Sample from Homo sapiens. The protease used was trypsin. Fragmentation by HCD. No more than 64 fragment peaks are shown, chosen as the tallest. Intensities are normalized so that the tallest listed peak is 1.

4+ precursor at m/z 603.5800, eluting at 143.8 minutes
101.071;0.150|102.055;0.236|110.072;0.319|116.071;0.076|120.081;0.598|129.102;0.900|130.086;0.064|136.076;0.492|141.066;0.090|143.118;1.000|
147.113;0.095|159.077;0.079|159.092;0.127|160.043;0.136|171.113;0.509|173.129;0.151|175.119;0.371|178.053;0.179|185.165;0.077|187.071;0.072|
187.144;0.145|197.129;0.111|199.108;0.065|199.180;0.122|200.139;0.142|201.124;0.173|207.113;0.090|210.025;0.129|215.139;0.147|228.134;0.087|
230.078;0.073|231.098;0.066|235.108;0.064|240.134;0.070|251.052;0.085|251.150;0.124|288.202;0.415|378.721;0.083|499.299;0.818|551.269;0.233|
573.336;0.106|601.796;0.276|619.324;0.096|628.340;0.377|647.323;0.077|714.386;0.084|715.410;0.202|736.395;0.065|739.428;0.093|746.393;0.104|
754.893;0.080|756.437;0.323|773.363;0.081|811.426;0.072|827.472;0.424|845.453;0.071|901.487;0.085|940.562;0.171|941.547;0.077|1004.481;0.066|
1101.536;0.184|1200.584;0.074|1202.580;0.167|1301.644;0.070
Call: AVTPNQVRDLYDVLAKEPVQR (90%)
PTMs: none
Calculated monoisotopic mass: 2410.2969 Da
Source protein: [F-actin]-monooxygenase MICAL1 (MICAL1, Q8TDZ2)
Protein positions: 473-493
Neutral mass: 2410.291 Da
Order taken from the database: A1-V2, T3-V13, P18-Q20
Marked peaks:
m/z 175.119: y1 +R
m/z 499.299: y4 +PVQ
m/z 628.340: y5 +E
m/z 756.437: y6 +K
m/z 378.721: y6++
m/z 827.472: y7 +A
m/z 940.562: y8 +L
m/z 171.113: b2 +AV
m/z 143.118: a2
m/z 101.071: immonium Q
m/z 102.055: immonium E
m/z 136.076: immonium Y